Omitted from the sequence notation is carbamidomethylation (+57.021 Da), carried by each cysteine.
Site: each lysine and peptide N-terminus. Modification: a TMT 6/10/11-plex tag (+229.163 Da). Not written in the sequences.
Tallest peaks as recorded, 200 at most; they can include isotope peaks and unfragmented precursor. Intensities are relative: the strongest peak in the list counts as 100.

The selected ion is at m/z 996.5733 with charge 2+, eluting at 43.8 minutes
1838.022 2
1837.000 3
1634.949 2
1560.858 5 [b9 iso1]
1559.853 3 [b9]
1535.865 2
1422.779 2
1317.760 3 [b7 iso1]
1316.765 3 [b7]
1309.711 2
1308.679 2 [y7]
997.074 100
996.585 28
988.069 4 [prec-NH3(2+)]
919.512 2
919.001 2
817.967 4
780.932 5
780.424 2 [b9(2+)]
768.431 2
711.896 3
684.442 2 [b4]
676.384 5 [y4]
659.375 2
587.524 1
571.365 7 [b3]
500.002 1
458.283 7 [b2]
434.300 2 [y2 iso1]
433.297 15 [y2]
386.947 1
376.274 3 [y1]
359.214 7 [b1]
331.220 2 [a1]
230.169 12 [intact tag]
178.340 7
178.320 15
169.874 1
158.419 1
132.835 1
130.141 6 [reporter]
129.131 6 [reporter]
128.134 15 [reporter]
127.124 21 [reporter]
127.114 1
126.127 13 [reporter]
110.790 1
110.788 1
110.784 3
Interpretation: EVILCKDQDGK (firm)
Mods: only the fixed ones | Formula: C78[13C]12H153N18[15N]3O26S | Explained intensity: 43% | Bond coverage: 7 of 10 | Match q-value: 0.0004 | Protein: Syntenin-1 (SDCBP, O00560) | Protein positions: 114-124 | Measured neutral mass: 1991.132 Da

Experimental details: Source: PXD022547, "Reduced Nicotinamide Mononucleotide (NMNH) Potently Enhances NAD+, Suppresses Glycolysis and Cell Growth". Species of origin: Homo sapiens. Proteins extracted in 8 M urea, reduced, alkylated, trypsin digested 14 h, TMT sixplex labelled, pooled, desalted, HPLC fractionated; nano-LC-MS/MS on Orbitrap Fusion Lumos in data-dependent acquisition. Experimental condition: material: cultured cells. Protein digestion was performed with trypsin. Fragment spectra were generated by HCD and measured on Orbitrap Fusion Lumos.